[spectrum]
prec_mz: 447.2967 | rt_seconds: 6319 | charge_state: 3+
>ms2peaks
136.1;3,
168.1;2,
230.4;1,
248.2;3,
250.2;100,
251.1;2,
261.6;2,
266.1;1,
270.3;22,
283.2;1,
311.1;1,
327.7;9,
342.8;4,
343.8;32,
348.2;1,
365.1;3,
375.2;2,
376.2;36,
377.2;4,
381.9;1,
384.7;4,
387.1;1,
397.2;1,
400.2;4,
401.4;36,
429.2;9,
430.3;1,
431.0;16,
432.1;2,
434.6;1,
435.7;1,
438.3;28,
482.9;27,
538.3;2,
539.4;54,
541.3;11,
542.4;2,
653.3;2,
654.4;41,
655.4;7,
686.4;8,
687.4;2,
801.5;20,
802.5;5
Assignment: (tmt)-IVVLFYK(tmt)
Reliability: 99%
Modifications: a TMT 6/10/11-plex tag on the N-terminus and a TMT 6/10/11-plex tag on K7
Monoisotopic mass: 1338.8681 Da
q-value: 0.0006
Measured neutral mass: 1338.868 Da
Order taken from the database: I1-V3
Annotation: y2 at 539.4; b4 at 654.4; b5++ at 401.4; y1 at 376.2; y3++ at 343.8; b6++ at 482.9; y2++ at 270.3; b5 at 801.5; b3 at 541.3; b4++ at 327.7; y3 at 686.4; b4 isotope at 655.4; b5 isotope at 802.5; y4++ at 400.2; y1 isotope at 377.2; Imm-Y at 136.1; b3 isotope at 542.4; y3 isotope at 687.4

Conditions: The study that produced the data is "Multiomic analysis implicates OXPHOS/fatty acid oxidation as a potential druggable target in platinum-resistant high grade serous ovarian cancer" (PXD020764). The origin of the sample is Homo sapiens. The sample: material: cells; health: high grade serous ovarian cancer; extract: acetyl-lysine peptide enrichment (acetylome); multiplexed conditions: cell line pairs (platinum-sensitive and resistant), carboplatin 8 h, 24 h or vehicle, plus bridge channel. Enzymatic digestion was performed using trypsin. Setup: Orbitrap Fusion, CID. Fragment m/z values are accurate only to about 0.5.